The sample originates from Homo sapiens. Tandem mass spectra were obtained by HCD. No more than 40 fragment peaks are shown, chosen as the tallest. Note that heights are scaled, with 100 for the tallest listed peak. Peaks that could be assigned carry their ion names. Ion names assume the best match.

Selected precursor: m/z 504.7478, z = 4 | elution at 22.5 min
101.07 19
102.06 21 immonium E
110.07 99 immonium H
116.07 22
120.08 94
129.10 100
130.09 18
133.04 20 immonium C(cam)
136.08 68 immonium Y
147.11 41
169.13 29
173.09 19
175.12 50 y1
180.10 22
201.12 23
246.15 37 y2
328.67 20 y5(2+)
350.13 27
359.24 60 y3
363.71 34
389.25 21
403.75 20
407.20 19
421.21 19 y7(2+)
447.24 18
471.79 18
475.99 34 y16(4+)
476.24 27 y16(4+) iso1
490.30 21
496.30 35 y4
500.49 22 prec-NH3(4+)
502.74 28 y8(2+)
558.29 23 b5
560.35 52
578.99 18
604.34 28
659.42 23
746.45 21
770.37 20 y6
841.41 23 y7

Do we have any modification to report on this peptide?
Yes. On the peptide: carbamidomethylation on C13.

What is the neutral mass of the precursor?
2014.962 Da, obtained as 4 × (m/z − 1.00728).

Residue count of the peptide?
It contains 17 residues.

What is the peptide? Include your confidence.
1) DGTRKPVEEYANC(+57.02)HLAR, 99%